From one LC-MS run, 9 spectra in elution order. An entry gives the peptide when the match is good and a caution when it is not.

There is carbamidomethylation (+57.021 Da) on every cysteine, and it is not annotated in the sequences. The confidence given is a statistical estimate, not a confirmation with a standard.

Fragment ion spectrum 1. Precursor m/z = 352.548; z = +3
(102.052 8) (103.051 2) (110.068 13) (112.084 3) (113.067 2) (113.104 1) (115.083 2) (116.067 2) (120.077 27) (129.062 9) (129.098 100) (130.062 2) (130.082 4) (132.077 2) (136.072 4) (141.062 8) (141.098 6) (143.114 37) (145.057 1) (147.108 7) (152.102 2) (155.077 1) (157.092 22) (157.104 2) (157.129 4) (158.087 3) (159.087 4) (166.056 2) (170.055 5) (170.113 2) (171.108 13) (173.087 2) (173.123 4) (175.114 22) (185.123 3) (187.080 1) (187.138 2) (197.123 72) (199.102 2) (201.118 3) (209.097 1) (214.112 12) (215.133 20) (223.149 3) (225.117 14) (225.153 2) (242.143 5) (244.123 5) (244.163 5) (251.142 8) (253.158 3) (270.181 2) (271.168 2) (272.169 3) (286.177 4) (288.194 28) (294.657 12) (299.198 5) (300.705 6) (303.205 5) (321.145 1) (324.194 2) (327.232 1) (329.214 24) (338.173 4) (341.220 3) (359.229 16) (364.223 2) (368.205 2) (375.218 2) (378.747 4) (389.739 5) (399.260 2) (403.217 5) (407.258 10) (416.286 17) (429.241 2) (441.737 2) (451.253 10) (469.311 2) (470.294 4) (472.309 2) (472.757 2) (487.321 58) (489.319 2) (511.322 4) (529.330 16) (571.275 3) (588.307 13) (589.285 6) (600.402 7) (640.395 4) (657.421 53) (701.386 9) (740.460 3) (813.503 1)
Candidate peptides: no reliable match

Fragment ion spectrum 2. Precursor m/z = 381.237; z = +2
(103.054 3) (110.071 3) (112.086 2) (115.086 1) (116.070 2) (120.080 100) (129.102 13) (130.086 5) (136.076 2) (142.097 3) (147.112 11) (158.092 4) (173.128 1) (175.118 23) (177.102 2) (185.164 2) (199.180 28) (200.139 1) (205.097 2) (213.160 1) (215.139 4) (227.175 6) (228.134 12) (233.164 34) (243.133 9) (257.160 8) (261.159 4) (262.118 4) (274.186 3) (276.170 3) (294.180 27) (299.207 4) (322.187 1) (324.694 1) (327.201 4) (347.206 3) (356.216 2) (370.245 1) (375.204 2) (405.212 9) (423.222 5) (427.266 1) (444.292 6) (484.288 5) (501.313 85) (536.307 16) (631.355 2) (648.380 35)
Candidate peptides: none found

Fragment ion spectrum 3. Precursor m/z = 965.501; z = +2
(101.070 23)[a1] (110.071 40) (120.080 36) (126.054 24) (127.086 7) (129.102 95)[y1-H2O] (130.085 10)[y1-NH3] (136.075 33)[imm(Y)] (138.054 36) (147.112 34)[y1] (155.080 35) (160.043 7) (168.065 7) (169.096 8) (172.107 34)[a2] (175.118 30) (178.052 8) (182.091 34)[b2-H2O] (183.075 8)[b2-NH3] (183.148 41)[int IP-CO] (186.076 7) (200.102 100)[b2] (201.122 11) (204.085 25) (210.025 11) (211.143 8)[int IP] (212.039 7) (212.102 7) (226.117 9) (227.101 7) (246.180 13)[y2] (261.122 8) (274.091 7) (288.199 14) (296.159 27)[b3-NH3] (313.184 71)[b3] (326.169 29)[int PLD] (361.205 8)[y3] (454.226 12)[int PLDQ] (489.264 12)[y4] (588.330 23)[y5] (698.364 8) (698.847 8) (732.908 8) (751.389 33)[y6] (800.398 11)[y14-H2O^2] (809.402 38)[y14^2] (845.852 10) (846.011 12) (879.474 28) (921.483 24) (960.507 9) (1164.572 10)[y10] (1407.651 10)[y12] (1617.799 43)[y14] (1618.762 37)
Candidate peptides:
#1 QAIPLDQNEGIYVQDVK	very high, 99%

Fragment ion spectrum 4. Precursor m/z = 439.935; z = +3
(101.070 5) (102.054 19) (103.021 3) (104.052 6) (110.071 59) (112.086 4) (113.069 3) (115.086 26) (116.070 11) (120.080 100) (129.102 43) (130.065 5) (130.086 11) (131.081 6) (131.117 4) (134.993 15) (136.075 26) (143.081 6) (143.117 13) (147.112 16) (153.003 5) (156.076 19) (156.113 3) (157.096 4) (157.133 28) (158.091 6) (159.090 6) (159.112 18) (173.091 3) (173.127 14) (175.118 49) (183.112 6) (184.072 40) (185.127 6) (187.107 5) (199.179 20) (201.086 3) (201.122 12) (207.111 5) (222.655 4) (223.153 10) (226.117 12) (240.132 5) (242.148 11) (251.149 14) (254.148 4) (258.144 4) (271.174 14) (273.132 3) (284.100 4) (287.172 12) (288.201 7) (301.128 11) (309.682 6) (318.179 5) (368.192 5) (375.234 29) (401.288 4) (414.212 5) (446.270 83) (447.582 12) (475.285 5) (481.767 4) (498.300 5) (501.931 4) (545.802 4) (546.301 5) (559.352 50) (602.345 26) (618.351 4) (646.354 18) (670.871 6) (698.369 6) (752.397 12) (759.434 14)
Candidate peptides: none found

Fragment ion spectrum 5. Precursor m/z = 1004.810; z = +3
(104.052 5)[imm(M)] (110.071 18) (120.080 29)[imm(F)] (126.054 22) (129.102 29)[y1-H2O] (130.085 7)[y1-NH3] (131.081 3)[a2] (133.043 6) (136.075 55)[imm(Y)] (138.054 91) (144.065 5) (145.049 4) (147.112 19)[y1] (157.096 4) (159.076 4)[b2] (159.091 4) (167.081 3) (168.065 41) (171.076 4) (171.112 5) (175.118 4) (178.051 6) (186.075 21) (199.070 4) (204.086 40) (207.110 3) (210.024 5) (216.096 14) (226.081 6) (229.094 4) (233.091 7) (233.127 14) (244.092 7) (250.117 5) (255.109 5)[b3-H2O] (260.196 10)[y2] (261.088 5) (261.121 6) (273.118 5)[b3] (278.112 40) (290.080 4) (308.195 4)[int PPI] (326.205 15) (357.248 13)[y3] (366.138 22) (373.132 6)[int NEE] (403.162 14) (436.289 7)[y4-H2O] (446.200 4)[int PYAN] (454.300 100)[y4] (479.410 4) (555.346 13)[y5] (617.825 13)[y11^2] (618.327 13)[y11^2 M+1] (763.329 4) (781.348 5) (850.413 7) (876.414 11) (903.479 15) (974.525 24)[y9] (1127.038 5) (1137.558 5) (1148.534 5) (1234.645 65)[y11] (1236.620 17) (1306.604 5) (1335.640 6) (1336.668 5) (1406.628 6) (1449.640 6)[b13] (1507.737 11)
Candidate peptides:
#1 GTNEEMVFRGNVDNNTPYANSFTPPIK	high, 90%

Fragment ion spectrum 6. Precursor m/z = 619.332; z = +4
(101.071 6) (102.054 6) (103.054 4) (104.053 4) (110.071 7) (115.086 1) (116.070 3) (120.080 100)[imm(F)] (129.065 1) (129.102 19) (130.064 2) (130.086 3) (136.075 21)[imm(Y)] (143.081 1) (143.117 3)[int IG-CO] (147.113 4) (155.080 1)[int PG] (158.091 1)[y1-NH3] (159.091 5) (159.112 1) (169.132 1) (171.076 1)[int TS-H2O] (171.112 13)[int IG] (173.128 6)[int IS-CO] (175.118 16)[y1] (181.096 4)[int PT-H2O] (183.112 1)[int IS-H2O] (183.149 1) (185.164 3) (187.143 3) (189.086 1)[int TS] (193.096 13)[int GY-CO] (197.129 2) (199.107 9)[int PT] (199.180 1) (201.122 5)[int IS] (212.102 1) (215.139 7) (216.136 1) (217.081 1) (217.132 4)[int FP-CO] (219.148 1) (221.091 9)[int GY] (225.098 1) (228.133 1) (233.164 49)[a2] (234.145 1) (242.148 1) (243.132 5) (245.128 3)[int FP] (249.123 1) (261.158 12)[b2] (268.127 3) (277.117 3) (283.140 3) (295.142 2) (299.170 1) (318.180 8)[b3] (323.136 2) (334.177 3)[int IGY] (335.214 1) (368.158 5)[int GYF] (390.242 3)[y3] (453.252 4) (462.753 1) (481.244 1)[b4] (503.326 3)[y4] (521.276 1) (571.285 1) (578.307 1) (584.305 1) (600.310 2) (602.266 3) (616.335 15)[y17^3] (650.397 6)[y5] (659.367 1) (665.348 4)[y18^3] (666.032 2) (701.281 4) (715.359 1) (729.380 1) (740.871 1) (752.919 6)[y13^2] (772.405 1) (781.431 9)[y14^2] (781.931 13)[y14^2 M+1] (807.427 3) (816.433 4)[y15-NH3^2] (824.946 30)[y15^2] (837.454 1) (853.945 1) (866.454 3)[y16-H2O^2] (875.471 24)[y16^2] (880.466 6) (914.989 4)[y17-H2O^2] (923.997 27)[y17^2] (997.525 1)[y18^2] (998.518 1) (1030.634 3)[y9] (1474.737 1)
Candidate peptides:
#1 FIGYFPTSGGCTRPGIIFISKR	very high, 99%

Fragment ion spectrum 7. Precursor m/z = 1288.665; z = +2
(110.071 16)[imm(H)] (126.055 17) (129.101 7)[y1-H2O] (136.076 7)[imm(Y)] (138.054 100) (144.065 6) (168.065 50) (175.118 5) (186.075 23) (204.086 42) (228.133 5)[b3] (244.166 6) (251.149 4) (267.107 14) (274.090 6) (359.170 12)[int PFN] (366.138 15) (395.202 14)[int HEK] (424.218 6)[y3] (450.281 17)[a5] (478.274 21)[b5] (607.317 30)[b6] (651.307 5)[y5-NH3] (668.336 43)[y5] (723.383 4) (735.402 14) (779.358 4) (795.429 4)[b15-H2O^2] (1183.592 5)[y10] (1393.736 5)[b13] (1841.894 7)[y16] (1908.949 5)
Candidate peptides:
#1 GAVLHEKPMTVMVLTATEPFNYK	high, 90%

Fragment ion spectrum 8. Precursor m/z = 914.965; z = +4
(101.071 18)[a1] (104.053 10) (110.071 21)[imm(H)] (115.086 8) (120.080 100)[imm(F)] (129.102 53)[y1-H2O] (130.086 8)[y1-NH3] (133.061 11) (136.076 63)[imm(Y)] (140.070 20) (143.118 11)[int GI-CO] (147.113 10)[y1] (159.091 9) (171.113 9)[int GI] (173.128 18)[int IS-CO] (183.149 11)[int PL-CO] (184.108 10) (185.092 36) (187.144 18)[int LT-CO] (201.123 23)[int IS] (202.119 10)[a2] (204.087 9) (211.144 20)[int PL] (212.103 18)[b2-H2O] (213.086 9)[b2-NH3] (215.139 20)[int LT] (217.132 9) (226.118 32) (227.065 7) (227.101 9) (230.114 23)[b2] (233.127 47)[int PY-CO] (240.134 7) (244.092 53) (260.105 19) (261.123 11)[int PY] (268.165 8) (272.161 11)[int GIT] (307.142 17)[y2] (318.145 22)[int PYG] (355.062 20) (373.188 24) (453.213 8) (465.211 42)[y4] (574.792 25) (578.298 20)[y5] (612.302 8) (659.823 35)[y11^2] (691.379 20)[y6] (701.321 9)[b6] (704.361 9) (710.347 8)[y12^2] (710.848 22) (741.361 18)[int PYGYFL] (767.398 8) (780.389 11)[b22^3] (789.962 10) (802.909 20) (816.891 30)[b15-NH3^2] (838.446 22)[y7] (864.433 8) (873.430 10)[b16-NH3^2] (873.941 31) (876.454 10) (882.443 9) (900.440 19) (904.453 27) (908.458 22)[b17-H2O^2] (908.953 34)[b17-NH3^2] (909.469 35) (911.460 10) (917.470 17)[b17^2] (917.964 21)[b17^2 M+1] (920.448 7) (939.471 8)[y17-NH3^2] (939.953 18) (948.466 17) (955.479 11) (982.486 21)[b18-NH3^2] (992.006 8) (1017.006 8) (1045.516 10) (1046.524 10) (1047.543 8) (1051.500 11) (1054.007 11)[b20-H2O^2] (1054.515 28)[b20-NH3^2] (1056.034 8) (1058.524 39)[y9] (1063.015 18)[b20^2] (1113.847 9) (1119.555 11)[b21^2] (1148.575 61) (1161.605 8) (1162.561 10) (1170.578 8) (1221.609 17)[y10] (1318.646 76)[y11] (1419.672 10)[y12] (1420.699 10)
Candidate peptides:
#1 QTPLTCSGHTRPVVDLAFSGITPYGYFLISACK	high, 90%

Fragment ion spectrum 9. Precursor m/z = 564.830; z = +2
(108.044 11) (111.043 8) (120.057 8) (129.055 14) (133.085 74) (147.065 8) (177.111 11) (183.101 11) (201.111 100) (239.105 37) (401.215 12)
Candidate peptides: no peptide assigned

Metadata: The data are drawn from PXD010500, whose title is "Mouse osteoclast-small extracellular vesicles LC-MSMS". The analysed material came from Mus musculus. Proteomic profiling of small extracellular vesicles secreted by maturing osteoclasts differentiated from the mouse RAW264.7 cell line with RANKL and M-CSF. A single run of the vesicle fraction was analyzed to catalogue vesicle proteins. Serial centrifugation of culture supernatant, 100,000 g pellet; NP-40 lysis, DTT/iodoacetamide, two-step trypsin digestion; C18 nanoLC 220 min gradient, Q Exactive data-dependent top15 HCD. The sample: strain: RAW264.7; material: small extracellular vesicles from maturing osteoclasts; treatment: RANKL 100 ng/mL and M-CSF 10 ng/mL; medium: alpha-MEM with 10% FBS; extract: 100,000 g pellet, tryptic digest. The proteins were cleaved with trypsin. Acquisition instrument: Q Exactive.